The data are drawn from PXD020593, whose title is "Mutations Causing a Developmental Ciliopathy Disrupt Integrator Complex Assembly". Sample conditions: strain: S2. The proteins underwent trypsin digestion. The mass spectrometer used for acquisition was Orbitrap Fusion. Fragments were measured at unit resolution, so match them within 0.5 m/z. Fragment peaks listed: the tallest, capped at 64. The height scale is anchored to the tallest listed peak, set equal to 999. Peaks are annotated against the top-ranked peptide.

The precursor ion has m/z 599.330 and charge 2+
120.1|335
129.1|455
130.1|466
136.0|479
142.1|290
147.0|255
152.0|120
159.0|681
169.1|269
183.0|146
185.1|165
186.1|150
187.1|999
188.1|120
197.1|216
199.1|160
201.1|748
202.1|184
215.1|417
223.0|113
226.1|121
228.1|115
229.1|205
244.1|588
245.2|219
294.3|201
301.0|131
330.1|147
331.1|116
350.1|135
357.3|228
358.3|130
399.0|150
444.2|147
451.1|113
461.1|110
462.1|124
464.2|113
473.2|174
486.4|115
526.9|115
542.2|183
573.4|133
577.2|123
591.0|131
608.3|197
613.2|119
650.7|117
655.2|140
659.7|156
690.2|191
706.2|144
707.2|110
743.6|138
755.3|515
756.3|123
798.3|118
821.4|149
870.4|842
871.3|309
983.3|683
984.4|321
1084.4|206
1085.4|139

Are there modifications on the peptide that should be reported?
Negative.

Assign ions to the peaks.
147.0 y1 +K, 608.3 y5, 755.3 y6 +F, 870.4 y7 +D, 983.3 y8 +I, 1084.4 y9 +T, 215.1 b2 +LT, 129.1 y1-H2O, 197.1 b2-H2O, 187.1 a2, 120.1 immonium F, 756.3 y6 isotope, 871.3 y7 isotope, 984.4 y8 isotope, 1085.4 y9 isotope

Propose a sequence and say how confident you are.
1. LTIDFSNLFK [very high]

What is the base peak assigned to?
The ion a2 gives the peak at m/z 187.1; it corresponds to the first 2 residues (LT), charge 1+, minus CO.

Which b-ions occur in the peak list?
b2.